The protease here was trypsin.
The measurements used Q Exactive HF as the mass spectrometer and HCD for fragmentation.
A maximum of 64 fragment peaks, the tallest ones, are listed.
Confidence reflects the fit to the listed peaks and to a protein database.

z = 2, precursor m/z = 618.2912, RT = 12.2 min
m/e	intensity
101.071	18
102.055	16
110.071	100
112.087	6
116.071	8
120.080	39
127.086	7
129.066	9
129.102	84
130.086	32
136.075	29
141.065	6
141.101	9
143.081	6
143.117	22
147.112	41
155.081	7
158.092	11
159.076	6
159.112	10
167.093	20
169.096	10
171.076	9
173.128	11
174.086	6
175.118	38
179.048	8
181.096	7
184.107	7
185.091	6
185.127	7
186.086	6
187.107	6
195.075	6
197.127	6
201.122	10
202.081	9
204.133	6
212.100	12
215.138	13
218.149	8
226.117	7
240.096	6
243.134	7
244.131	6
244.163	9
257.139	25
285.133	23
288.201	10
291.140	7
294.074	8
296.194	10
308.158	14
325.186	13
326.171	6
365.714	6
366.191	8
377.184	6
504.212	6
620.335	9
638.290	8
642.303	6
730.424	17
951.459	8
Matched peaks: none
ID: unidentified
Measured neutral mass: 1234.568 Da